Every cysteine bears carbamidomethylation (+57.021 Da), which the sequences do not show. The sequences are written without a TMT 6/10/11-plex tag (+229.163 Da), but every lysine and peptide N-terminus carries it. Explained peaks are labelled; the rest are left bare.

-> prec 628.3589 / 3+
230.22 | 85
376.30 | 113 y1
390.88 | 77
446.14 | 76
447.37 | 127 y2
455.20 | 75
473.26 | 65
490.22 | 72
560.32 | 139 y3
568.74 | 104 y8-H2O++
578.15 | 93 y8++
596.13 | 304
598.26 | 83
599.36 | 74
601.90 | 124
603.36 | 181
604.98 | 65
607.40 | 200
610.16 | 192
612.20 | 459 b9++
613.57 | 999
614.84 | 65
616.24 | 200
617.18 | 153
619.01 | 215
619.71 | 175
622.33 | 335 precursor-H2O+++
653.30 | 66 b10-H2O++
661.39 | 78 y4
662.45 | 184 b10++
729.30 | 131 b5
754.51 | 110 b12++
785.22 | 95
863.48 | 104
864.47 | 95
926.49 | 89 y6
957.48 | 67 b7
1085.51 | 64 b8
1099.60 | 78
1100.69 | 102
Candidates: {"VGEVDVEQHTLAK": "firm"}
Formula: C77[13C]8H141N19[15N]2O26
Calculated mass: 1882.0566 Da
Cleavages seen: 7 of 12
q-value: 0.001
Source protein: G2/mitotic-specific cyclin-B1 (Ccnb1, P24860)
Species: Mus musculus
Residues whose order the peaks leave open: V1-D5, V6-E7

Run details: Organism(s): Mus musculus. Recorded for this sample: strain: embryonic stem cells; material: cells; extract: CAPTURE2.0 biotin pull-down (biotinylated dCas9 with MIR-targeting sgRNAs). Proteolysis: trypsin. Mass spectrometer Orbitrap Eclipse, fragmentation CID. Fragments were measured at unit resolution, so match them within 0.5 m/z.